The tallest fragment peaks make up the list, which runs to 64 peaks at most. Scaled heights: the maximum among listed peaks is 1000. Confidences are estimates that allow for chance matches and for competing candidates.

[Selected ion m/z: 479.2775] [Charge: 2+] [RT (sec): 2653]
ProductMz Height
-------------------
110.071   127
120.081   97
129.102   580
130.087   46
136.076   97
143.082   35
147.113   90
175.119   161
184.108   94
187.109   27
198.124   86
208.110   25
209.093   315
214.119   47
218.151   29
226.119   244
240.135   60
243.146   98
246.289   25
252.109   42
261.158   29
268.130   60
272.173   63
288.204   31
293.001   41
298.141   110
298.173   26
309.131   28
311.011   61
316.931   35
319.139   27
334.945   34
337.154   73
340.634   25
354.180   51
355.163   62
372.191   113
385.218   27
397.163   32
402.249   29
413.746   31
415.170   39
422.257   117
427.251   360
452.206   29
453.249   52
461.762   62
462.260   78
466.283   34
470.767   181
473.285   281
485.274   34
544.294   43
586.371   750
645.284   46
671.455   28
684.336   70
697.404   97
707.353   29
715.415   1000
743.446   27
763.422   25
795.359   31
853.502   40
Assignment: NKELANIR
Certainty: 99%
Close rivals: -
Modifications: none
Formula: C40H72N14O13
Cleavages seen: 7 of 7
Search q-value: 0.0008
Specificity: one end was not made by the enzyme
Labelled peaks:
- y1, 175.119
- b2-NH3, 226.119
- b2, 243.146
- y2, 288.204
- b3-H2O, 354.180
- b3-NH3, 355.163
- b3, 372.191
- y3-NH3, 385.218
- y3, 402.249
- y7-NH3²⁺, 413.746
- y7²⁺, 422.257
- p-NH3²⁺, 470.767
- y4, 473.285
- b4, 485.274
- y5, 586.371
- y6-H2O, 697.404
- y6, 715.415

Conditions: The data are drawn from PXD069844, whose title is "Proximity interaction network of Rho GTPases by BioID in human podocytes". Sample organism: Homo sapiens. Sample conditions: material: immortalized podocytes, streptavidin pulldown; treatment: BioID bait Cdc42; genotype: wild type. The peptides result from digestion with trypsin. MS instrument: Orbitrap Fusion.